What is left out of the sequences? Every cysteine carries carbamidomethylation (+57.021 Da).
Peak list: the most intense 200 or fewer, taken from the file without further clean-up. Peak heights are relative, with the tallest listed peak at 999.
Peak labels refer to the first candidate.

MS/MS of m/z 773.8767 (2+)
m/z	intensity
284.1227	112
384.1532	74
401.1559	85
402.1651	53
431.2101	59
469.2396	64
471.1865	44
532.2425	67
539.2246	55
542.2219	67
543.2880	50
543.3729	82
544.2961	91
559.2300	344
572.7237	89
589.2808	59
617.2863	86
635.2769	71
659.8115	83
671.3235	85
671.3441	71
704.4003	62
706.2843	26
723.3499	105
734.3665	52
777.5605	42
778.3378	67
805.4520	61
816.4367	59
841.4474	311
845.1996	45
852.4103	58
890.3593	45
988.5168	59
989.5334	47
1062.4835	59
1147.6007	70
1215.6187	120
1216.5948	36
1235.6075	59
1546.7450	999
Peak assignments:
  543.29 y5
  671.34 y6 +Q
  841.45 y8 +AV
  988.52 y9 +F
  723.35 y14²⁺
  559.23 b6
  469.24 y4-NH3
  1216.59 y12-NH3
  1546.75 precursor
Peptide call: TPDSSAFAVQGPDVR (prob. 90%)
Modifications: none
Calculated mass: 1545.7423 Da
Precursor error: -2.3 ppm
Protein: Methylmalonyl-CoA mutase beta subunit (CCNA_02458, A0A0H3C946)
Location: 446-460
Taxon: Caulobacter vibrioides
Observed mass: 1545.739 Da

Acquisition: The specimen is from Caulobacter vibrioides NA1000. Sample conditions: strain: NA1000; medium: PYE. Protein cleavage by trypsin. The mass spectrometer used for acquisition was timsTOF Pro.